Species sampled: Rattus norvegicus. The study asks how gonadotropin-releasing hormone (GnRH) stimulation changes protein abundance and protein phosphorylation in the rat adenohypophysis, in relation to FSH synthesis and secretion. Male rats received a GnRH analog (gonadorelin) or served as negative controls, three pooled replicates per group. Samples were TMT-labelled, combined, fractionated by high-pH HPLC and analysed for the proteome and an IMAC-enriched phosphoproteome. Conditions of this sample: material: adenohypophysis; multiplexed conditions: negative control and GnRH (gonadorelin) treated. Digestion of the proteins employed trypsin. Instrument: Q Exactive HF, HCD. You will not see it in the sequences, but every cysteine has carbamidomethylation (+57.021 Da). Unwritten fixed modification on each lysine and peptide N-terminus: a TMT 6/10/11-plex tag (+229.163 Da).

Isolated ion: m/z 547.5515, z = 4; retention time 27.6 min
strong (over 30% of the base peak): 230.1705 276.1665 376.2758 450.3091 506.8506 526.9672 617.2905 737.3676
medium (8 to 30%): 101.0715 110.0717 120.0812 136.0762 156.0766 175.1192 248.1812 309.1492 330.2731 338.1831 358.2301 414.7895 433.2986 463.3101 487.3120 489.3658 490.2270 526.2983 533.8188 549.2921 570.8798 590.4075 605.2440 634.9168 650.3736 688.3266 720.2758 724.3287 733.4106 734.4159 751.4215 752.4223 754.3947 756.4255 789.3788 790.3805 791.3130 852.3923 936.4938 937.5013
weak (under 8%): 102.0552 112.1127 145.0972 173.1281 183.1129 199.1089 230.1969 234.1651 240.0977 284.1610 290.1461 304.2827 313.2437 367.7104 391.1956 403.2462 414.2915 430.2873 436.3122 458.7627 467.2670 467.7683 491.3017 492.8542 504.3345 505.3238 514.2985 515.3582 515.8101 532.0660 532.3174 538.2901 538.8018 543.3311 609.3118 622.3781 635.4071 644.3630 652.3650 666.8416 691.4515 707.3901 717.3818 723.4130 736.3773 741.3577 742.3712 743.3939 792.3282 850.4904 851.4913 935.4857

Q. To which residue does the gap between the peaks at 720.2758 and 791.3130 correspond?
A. Taking the difference yields 71.0372, in agreement with alanine (A), residue mass 71.0371.

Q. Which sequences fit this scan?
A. KIQALQQQADDAEDR
Confidence in the match: 99%

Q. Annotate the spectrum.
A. immonium Q (101.0715), immonium E (102.0552), y1 (175.1192), tag ion (230.1705), y2 (290.1461), b3++ (414.7895), b4++ (450.3091), y4 (490.2270), b5++ (506.8506), b6++ (570.8798), y6 (720.2758), y7 (791.3130)
Further peaks fit a co-eluting peptide: TVGYTVTAPEDTR [z=3] - y2 (276.1665), y3 (391.1956), b2 (430.2873), b3 (487.3120), y5 (617.2905), b4 (650.3736), y6 (688.3266), b5 (751.4215), y7 (789.3788), b6 (850.4904)